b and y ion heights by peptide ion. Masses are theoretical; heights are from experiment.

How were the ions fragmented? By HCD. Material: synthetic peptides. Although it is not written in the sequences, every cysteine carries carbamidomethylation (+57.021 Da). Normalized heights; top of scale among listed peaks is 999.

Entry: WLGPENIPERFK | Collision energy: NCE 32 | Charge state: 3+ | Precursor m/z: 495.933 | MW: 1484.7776
| Product m/z | Int. | Annotation |
| --- | --- | --- |
| 147.113 | 20 | y1 |
| 294.181 | 10 | y2 |
| 300.171 | 40 | b2 |
| 338.692 | 150 | y5²⁺ |
| 357.192 | 10 | b3 |
| 450.282 | 50 | y3 |
| 565.304 | 130 | y9²⁺ |
| 579.325 | 50 | y4 |
| 583.287 | 30 | b5 |
| 593.814 | 320 | y10²⁺ |
| 650.356 | 110 | y11²⁺ |
| 676.378 | 999 | y5 |
| 697.330 | 30 | b6 |
| 789.462 | 50 | y6 |
| 903.505 | 80 | y7 |
| 1032.547 | 30 | y8 |

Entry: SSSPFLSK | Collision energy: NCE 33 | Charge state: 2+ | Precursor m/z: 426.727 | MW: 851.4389
| Product m/z | Int. | Annotation |
| --- | --- | --- |
| 147.113 | 340 | y1 |
| 175.071 | 380 | b2 |
| 234.145 | 579 | y2 |
| 296.179 | 629 | y5²⁺ |
| 339.695 | 60 | y6²⁺ |
| 347.229 | 609 | y3 |
| 383.211 | 20 | y7²⁺ |
| 494.297 | 490 | y4 |
| 591.350 | 999 | y5 |
| 678.382 | 569 | y6 |
| 765.414 | 150 | y7 |

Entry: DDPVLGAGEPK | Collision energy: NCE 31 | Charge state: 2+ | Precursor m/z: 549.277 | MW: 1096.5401
| Product m/z | Int. | Annotation |
| --- | --- | --- |
| 147.113 | 20 | y1 |
| 231.061 | 100 | b2 |
| 244.166 | 460 | y2 |
| 328.114 | 320 | b3 |
| 427.182 | 180 | b4 |
| 430.230 | 80 | y4 |
| 434.250 | 869 | y9²⁺ |
| 501.267 | 70 | y5 |
| 540.266 | 90 | b5 |
| 558.288 | 769 | y6 |
| 597.288 | 20 | b6 |
| 668.325 | 10 | b7 |
| 671.372 | 999 | y7 |
| 770.441 | 250 | y8 |
| 867.493 | 260 | y9 |

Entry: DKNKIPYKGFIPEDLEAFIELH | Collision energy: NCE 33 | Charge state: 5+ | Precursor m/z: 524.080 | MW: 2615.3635
| Product m/z | Int. | Annotation |
| --- | --- | --- |
| 156.077 | 999 | y1 |
| 244.129 | 70 | b2 |
| 256.147 | 110 | y4²⁺ |
| 269.161 | 460 | y2 |
| 300.179 | 100 | b5²⁺ |
| 329.682 | 180 | y5²⁺ |
| 358.172 | 60 | b3 |
| 365.200 | 30 | y6²⁺ |
| 398.203 | 480 | y3 |
| 430.237 | 20 | b7²⁺ |
| 467.934 | 60 | b12³⁺ |
| 486.267 | 160 | b4 |
| 494.285 | 20 | b8²⁺ |
| 510.949 | 50 | b13³⁺ |
| 511.287 | 659 | y4 |
| 522.795 | 10 | b9²⁺ |
| 549.291 | 290 | b14³⁺ |
| 586.986 | 50 | b15³⁺ |
| 596.330 | 90 | b10²⁺ |
| 599.351 | 300 | b5 |
| 630.000 | 10 | b16³⁺ |
| 652.872 | 370 | b11²⁺ |
| 656.825 | 30 | y11²⁺ |
| 658.356 | 260 | y5 |
| 696.404 | 10 | b6 |
| 701.398 | 20 | b12²⁺ |
| 729.393 | 170 | y6 |
| 765.919 | 60 | b13²⁺ |
| 823.433 | 519 | b14²⁺ |
| 858.436 | 30 | y7 |
| 859.467 | 30 | b7 |
| 879.975 | 100 | b15²⁺ |
| 944.496 | 70 | b16²⁺ |
| 971.520 | 10 | y8 |
| 980.015 | 20 | b17²⁺ |
| 1304.736 | 20 | b11 |